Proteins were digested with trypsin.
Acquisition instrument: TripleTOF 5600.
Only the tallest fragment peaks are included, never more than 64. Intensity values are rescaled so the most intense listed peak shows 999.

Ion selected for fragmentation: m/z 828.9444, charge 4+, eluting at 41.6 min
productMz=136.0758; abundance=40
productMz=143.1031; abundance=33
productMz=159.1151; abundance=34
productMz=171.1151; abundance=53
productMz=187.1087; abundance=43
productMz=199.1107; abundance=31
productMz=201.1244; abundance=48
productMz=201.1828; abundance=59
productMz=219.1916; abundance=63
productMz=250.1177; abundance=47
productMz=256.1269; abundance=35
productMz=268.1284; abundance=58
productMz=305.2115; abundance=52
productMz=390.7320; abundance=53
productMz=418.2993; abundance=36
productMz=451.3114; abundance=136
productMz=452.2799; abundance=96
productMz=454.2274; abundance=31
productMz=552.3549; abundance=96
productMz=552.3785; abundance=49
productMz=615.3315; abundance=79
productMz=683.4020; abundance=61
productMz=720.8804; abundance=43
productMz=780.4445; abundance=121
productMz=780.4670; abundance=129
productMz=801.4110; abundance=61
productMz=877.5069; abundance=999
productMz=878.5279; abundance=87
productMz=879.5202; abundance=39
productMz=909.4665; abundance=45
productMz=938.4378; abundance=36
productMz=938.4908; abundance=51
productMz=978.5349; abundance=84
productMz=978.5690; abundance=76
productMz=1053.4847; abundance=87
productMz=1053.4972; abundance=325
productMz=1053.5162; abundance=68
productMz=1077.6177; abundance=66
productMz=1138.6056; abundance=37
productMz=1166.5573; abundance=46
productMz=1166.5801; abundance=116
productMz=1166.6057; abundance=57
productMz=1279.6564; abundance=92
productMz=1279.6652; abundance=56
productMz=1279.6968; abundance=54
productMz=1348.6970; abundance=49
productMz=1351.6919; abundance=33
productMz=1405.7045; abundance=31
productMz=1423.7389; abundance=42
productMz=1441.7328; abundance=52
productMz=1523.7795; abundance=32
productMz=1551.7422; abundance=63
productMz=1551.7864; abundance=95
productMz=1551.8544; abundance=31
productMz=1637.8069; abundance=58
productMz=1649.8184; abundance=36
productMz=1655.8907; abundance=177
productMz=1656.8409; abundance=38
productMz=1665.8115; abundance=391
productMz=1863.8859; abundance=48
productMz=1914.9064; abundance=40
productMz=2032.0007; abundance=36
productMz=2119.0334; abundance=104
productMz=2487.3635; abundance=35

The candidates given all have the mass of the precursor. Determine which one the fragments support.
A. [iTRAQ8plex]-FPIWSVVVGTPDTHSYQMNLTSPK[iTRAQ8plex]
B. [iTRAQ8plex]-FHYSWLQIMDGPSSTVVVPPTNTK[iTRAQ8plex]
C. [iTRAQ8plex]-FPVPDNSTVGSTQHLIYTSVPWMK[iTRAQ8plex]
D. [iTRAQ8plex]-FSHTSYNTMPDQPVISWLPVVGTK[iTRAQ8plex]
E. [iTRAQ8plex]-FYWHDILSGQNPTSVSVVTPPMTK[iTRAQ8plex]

Candidate E: [iTRAQ8plex]-FYWHDILSGQNPTSVSVVTPPMTK[iTRAQ8plex].

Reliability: almost certain
Ion assignments:
| m/z | ion |
|---|---|
| 136.0758 | Y immonium |
| 187.1087 | int(SV) |
| 201.1244 | int(LS) |
| 305.2115 | cleaved tag |
| 390.7320 | y4(2+) |
| 451.3114 | y1 |
| 452.2799 | b1 |
| 552.3549 | y2 |
| 683.4020 | y3 |
| 780.4670 | y4 |
| 801.4110 | b3 |
| 877.5069 | y5 |
| 938.4908 | b4 |
| 978.5690 | y6 |
| 1053.5162 | b5 |
| 1077.6177 | y7 |
| 1166.6057 | b6 |
| 1279.6652 | b7 |
| 1348.6970 | b8-18 |
| 1405.7045 | b9-18 |
| 1423.7389 | b9 |
| 1551.7864 | b10 |
| 1665.8115 | b11 |
| 2032.0007 | b15-18 |
| 2119.0334 | b16-18 |